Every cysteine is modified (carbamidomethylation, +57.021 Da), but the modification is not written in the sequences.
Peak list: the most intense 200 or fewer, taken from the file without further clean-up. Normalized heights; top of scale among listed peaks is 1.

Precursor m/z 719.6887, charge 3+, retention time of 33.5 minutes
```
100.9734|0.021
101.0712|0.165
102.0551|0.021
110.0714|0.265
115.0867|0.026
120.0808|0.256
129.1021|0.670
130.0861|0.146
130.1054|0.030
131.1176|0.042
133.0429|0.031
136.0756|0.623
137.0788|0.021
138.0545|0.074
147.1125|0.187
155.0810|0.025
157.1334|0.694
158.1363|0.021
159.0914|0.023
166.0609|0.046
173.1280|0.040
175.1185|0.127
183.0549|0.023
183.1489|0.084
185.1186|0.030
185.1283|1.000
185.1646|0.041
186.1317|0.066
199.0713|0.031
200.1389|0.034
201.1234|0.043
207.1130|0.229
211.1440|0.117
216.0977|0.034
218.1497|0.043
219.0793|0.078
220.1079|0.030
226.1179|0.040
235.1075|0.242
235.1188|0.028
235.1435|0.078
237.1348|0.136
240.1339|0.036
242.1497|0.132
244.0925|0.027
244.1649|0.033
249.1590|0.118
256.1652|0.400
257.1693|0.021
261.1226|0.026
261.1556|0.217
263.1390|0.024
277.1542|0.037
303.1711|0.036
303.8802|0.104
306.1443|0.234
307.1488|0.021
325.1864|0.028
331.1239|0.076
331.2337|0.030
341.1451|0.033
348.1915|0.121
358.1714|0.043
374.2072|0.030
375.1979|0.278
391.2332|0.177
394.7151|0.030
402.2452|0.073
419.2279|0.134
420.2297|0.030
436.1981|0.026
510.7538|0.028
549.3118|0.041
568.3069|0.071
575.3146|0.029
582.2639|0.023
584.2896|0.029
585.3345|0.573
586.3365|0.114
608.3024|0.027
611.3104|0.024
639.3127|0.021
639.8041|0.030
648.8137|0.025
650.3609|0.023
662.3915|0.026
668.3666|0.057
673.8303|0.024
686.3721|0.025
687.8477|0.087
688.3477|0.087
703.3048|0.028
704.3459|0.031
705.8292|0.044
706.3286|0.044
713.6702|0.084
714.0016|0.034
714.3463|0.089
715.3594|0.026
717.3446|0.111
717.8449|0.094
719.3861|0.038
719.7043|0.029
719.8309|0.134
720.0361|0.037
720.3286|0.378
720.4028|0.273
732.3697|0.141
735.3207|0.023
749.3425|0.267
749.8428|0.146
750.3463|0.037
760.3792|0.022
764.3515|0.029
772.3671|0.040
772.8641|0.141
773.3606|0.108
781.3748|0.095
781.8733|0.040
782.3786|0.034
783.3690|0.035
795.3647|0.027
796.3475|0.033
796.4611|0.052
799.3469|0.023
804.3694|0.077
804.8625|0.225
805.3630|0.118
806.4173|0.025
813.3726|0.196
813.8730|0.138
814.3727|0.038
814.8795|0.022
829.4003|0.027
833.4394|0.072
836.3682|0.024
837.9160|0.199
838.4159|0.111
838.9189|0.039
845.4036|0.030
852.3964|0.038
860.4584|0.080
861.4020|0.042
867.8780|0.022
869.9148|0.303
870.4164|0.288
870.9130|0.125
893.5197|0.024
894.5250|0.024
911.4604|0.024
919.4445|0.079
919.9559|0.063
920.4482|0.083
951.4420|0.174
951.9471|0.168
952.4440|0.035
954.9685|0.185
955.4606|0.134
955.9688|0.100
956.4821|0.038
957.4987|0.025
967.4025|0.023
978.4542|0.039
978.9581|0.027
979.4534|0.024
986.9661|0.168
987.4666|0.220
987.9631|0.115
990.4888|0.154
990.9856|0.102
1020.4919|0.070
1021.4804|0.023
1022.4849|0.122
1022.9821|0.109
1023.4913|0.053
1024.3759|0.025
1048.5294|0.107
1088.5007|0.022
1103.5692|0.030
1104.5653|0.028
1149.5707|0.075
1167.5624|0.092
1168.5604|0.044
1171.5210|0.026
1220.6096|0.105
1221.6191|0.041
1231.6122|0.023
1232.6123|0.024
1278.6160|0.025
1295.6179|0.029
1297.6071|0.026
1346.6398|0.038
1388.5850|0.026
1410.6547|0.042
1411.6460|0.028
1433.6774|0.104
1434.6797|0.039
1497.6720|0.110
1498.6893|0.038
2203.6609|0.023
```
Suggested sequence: IAAYLQSDQFCKM[Oxidation]PINNK
ID confidence: high
Other possibilities: nothing close
Elemental formula: C94H149N25O29S2
Calculated monoisotopic mass: 2156.0394 Da
Precursor error: +2.2 ppm
Intensity explained: 71%
Bonds covered: 16 of 17
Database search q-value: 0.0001
Protein match: Glutathione S-transferase Mu 3 (GSTM3, P21266)
Position in protein: 198-215
Neutral mass: 2156.044 Da
Order not shown by the fragments: P14-I15
Ion assignments: 147.1125 y1, 261.1556 y2, 375.1979 y3, 585.3345 y5, 732.3697 y6, 860.4584 y7, 1020.4919 y8, 510.7538 y8++, 1167.5624 y9, 584.2896 y9++, 1295.6179 y10, 1410.6547 y11, 705.8292 y11++, 1497.6720 y12, 749.3425 y12++, 813.3726 y13++, 869.9148 y14++, 951.4420 y15++, 986.9661 y16++, 1022.4849 y17++, 185.1283 b2, 256.1652 b3, 419.2279 b4, 990.4888 b9, 129.1021 y1-H2O, 130.0861 y1-NH3, 358.1714 y3-NH3, 568.3069 y5-NH3, 668.3666 y6-CH4SO, 796.4611 y7-CH4SO, 1103.5692 y9-CH4SO, 639.8041 y10-NH3++, 673.8303 y11-CH4SO++, 1433.6774 y12-CH4SO, 717.3446 y12-CH4SO++, 781.3748 y13-CH4SO++, 804.3694 y13-H2O++, 804.8625 y13-NH3++, 837.9160 y14-CH4SO++, 861.4020 y14-NH3++, 919.4445 y15-CH4SO++, 954.9685 y16-CH4SO++, 978.4542 y16-NH3++, 845.4036 b8-NH3, 157.1334 a2, 391.2332 a4, 183.1489 int PI-CO, 207.1130 int AY-CO, 211.1440 int PI, 216.0977 int QS, 235.1075 int AY, 242.1497 int LQ, 244.0925 int DQ, 249.1590 int YL-CO, 277.1542 int YL, 306.1443 int AAY, 325.1864 int PIN, 331.1239 int QSD, 348.1915 int AYL, 436.1981 int FCK, 101.0712 Imm-Q, 120.0808 Imm-F, 133.0429 Imm-C(cam), 136.0756 Imm-Y, 130.1054 y1-H2O M+1, 137.0788 Imm-Y M+1, 158.1363 a2 M+1, 186.1317 b2 M+1, 257.1693 b3 M+1, 307.1488 int AAY M+1, 420.2297 b4 M+1, 586.3365 y5 M+1, 706.3286 y11++ M+1, 717.8449 y12-CH4SO++ M+1, 749.8428 y12++ M+1, 750.3463 y12++ M+2, 781.8733 y13-CH4SO++ M+1, 782.3786 y13-CH4SO++ M+2, 805.3630 y13-NH3++ M+1, 813.8730 y13++ M+1, 814.3727 y13++ M+2, 814.8795 y13++ M+3, 838.4159 y14-CH4SO++ M+1, 838.9189 y14-CH4SO++ M+2, 870.4164 y14++ M+1, 870.9130 y14++ M+2, 951.9471 y15++ M+1, 952.4440 y15++ M+2, 978.9581 y16-NH3++ M+1, 979.4534 y16-NH3++ M+2, 987.4666 y16++ M+1, 987.9631 y16++ M+2, 1022.9821 y17++ M+1, 1023.4913 y17++ M+2, 1104.5653 y9-CH4SO M+1, 1168.5604 y9 M+1, 1411.6460 y11 M+1, 1434.6797 y12-CH4SO M+1

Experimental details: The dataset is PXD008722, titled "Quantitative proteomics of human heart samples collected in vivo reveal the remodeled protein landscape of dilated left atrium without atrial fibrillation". Sample species: Homo sapiens. Recorded for this sample: material: right atrium biopsy; clinical group: mitral valve regurgitation; fraction: 5. The proteins had been digested by trypsin. Acquisition: HCD on Q Exactive.